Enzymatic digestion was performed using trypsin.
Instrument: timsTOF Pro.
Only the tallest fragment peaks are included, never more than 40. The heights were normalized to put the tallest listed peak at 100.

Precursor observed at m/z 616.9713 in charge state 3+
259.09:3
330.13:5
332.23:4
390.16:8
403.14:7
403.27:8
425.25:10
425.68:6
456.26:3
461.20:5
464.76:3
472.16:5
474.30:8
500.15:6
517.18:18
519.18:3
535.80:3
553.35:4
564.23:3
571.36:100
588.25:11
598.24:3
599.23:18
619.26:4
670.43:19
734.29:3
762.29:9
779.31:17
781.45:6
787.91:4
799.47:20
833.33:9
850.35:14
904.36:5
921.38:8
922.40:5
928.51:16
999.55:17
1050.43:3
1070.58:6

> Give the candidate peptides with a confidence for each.
C[+57.0215]NQNVYAAEEVPAAGKK (confidence 99%)

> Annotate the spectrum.
int. EE (259.09), int. AEE (330.13), y3 (332.23), b3 (403.14), y4 (403.27), int. PAAGK (425.25), y9^2 (464.76), y5 (474.30), b4-NH3 (500.15), b4 (517.18), y11^2 (535.80), y6 (571.36), b5-H2O (598.24), b5-NH3 (599.23), y7 (670.43), b6-NH3 (762.29), b6 (779.31), y8-H2O (781.45), y15^2 (787.91), y8 (799.47), b7-NH3 (833.33), b7 (850.35), b8-NH3 (904.36), b8 (921.38), y9 (928.51), y10 (999.55), b9 (1050.43), y11 (1070.58)

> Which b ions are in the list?
b3, b4, b6, b7, b8 and b9.

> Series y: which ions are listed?
y3, y4, y5, y6, y7, y8, y9, y10, y11 and y15.

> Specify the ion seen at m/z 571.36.
The peak at m/z 571.36 is assigned to y6, which represents the last 6 residues (PAAGKK), charge 1+.

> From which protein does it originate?
LIM zinc-binding domain-containing protein (EDS130_LOCUS35650, A0A815LJ79, Adineta ricciae), residues 14 to 30 (other genes whose proteins hold it: 4).